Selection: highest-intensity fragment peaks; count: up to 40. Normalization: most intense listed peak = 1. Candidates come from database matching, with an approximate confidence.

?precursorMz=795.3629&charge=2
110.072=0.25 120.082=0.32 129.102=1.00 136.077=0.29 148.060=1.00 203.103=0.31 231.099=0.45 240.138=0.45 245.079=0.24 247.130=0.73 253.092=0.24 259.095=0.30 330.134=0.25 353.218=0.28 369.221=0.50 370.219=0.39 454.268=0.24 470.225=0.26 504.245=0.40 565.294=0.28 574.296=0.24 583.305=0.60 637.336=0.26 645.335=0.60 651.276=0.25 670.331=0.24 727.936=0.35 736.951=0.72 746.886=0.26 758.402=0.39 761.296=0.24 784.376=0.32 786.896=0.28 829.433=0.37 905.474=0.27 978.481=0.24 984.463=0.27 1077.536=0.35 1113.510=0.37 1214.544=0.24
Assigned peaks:
mz,ion
148.060,y1+ +E
247.130,y2+ +V
231.099,b2+ +TE
470.225,b5+ +PAA
583.305,b6+ +L
670.331,b7+ +S
1214.544,b12+
565.294,b6-H2O+
203.103,a2+
353.218,internal PAAL
Rank 1: TEPAALSSQEAEEVE - 0.99
Formula: C65H104N16O30
Theoretical neutral mass: 1588.7104 Da
Intensity explained: 29%
Bond coverage: 7 of 14
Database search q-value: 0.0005
From protein: Linker for activation of T-cells family member 1 (LAT, O43561)
Position in protein: 234-248
Taxon: Homo sapiens
Neutral mass: 1588.711 Da

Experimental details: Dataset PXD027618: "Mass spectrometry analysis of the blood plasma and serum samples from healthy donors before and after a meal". The sample is from Homo sapiens. Sample details: material: blood serum; clinical group: healthy; extract: endogenous peptides (below 10 kDa ultrafiltrate, C18 desalted). Digestion: none; peptides measured without protease treatment. Spectrometer: Q Exactive HF.